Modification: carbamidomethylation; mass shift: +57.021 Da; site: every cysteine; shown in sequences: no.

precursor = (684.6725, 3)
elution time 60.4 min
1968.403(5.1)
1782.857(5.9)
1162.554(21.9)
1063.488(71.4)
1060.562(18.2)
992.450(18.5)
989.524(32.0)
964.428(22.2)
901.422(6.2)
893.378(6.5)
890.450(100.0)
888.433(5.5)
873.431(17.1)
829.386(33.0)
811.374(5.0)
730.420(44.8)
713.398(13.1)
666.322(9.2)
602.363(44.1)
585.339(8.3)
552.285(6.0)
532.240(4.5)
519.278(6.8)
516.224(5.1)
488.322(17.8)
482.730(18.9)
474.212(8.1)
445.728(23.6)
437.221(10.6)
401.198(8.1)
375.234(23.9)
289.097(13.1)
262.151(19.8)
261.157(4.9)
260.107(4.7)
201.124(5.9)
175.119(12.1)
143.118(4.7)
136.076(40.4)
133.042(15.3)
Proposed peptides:
1) VTVDHNYYAVCQNLLSR [very high, 99%]
Modified residues: only the fixed ones | Elemental formula: C89H138N26O28S | Calculated mass: 2050.9895 Da | Intensity explained: 86% | Bond coverage: 13 of 16 | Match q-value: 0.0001 | Taxon: Mus musculus | Neutral mass: 2050.996 Da | Stretches of unproven order: V1-T2, V3-H5
Peak identities: 133.042 Imm-C(cam), 136.076 Imm-Y, 175.119 y(1)+, 201.124 b(2)+, 260.107 internal VC, 262.151 y(2)+, 289.097 internal CQ, 375.234 y(3)+, 437.221 y(7)-NH3++, 445.728 y(7)++, 488.322 y(4)+, 516.224 internal CQNL, 532.240 b(9)++, 552.285 b(5)+, 585.339 y(5)-NH3+, 602.363 y(5)+, 666.322 b(6)+, 713.398 y(6)-NH3+, 730.420 y(6)+, 811.374 b(7)-H2O+, 829.386 b(7)+, 873.431 y(7)-NH3+, 890.450 y(7)+, 989.524 y(8)+, 992.450 b(8)+, 1060.562 y(9)+, 1063.488 b(9)+, 1162.554 b(10)+

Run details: Sampled organism(s): Mus musculus. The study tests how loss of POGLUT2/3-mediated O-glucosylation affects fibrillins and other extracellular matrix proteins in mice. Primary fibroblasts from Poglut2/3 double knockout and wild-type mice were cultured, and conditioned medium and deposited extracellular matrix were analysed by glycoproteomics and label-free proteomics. Peptides were produced with trypsin as the protease. The mass spectrometer used was Q Exactive, with HCD as the fragmentation method.